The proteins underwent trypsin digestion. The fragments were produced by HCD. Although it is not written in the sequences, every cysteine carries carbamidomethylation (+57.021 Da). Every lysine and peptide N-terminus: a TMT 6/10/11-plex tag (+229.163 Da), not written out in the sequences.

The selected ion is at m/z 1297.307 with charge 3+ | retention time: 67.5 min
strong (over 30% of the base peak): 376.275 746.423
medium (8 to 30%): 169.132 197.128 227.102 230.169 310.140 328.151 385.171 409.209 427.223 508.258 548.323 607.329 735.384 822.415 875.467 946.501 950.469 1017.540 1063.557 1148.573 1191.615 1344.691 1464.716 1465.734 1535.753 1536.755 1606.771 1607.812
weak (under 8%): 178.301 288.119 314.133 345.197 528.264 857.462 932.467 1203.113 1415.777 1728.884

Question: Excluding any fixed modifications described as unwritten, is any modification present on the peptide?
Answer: No modification to report.

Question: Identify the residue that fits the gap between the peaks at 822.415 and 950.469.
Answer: The residue mass of glutamine (Q) is 128.059, which matches the gap of 128.054.

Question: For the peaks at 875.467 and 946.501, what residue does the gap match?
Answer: For a gap of 71.034, the match is alanine (A), with residue mass 71.037.

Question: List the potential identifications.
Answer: DYVQSQLQGSEAAPETVEPSEAPVMAAEPTGDK
ID confidence: secure
Also possible: none found

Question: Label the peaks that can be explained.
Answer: 169.132 PV-CO internal, 197.128 PV internal, 227.102 PE internal, 230.169 whole tag, 288.119 SEA internal, 310.140 PET-H2O internal, 314.133 EPS internal, 328.151 PET internal, 345.197 b_1, 376.275 y_1, 385.171 PSEA internal, 508.258 b_2, 548.323 y_3, 607.329 b_3, 735.384 b_4, 746.423 y_5, 822.415 b_5, 857.462 y_6-H2O, 875.467 y_6, 932.467 b_6-H2O, 946.501 y_7, 950.469 b_6, 1017.540 y_8, 1063.557 b_7, 1148.573 y_9, 1191.615 b_8, 1344.691 y_11, 1464.716 b_11, 1535.753 b_12, 1536.755 b_12 13C, 1606.771 b_13, 1728.884 y_15

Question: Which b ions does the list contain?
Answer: b1, b2, b3, b4, b5, b6, b7, b8, b11, b12 and b13.

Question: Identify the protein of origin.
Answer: Thioredoxin domain-containing protein 5 (Txndc5, Q91W90, Mus musculus), residues 274 to 306.

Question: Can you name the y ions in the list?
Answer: y1, y3, y5, y6, y7, y8, y9, y11 and y15.